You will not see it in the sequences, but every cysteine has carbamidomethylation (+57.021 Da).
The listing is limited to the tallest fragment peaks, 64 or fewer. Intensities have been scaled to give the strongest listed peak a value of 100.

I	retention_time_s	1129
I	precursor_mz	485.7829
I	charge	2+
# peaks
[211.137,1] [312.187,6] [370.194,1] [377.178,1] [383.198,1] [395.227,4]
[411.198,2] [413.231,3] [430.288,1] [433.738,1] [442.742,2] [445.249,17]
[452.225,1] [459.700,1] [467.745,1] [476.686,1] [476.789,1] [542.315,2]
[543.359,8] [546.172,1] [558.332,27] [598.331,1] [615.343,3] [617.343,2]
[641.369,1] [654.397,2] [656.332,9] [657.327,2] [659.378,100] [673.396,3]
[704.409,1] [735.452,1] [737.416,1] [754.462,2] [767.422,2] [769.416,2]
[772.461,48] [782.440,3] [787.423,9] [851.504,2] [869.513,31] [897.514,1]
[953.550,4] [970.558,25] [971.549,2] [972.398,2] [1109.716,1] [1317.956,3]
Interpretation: TPITIGNVR [high, 99%]
Mods: none; Monoisotopic mass: 969.5607 Da; Precursor mass error: -9.8 ppm; Bonds covered: 5 of 8; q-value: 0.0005; Protein match: Geranylgeranyl pyrophosphate synthetase (PDIGIT_LOCUS13816, A0A9W4UT29); Position in protein: 398-406; Species: Periconia digitata; Observed mass: 969.551 Da; Residues the ladder does not order: G6-R9
Peak labels:
312.187  b3
395.227  b4-H2O
445.249  y4
558.332  y5
641.369  y6-H2O
659.378  y6
772.461  y7
851.504  y8-H2O
869.513  y8
970.558  p

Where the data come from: The specimen is from Periconia digitata. The sample: strain: Y3 (CNCM I-4278); material: mycelium. Cleaved with trypsin. The mass spectrometer used for acquisition was timsTOF Pro.